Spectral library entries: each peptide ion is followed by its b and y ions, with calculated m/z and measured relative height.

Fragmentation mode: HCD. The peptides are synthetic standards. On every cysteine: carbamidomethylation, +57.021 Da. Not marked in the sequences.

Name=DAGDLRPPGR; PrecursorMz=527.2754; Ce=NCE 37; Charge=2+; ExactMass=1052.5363
m/z & intensity % & assignment \\
175.119 & 11 & y1+ \\
187.071 & 10 & b2+ \\
244.093 & 5 & b3+ \\
291.677 & 3 & y5++ \\
329.193 & 3 & y3+ \\
348.219 & 100 & y6++ \\
359.120 & 8 & b4+ \\
405.733 & 2 & y7++ \\
426.246 & 43 & y4+ \\
434.243 & 2 & y8++ \\
469.762 & 43 & y9++ \\
472.204 & 1 & b5+ \\
628.305 & 7 & b6+ \\
879.432 & 3 & b9+ \\

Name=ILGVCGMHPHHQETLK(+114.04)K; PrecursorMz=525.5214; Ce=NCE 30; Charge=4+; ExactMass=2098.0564
m/z & intensity % & assignment \\
147.113 & 14 & y1+ \\
227.175 & 23 & b2+ \\
284.197 & 5 & b3+ \\
389.251 & 9 & y2+ \\
456.909 & 5 & y10+++ \\
499.275 & 19 & y7++ \\
519.597 & 12 & y12+++ \\
567.804 & 9 & y8++ \\
572.940 & 52 & y13+++ \\
605.963 & 20 & y14+++ \\
616.331 & 52 & y9++ \\
624.970 & 100 & y15+++ \\
662.665 & 43 & y16+++ \\
684.860 & 20 & y10++ \\
732.425 & 8 & y5+ \\
750.380 & 12 & y11++ \\
778.891 & 52 & y12++ \\
858.906 & 76 & y13++ \\
908.441 & 5 & y14++ \\
936.951 & 6 & y15++ \\
1231.654 & 8 & y9+ \\

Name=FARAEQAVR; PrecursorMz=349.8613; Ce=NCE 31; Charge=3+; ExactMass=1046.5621
m/z & intensity % & assignment \\
175.119 & 41 & y1+ \\
188.111 & 2 & b3++ \\
219.113 & 2 & b2+ \\
274.187 & 15 & y2+ \\
288.150 & 2 & b5++ \\
345.224 & 29 & y3+ \\
375.214 & 5 & b3+ \\
415.236 & 18 & y7++ \\
446.251 & 3 & b4+ \\
450.754 & 100 & y8++ \\
473.283 & 10 & y4+ \\
575.294 & 11 & b5+ \\
602.326 & 3 & y5+ \\
673.363 & 6 & y6+ \\
703.352 & 2 & b6+ \\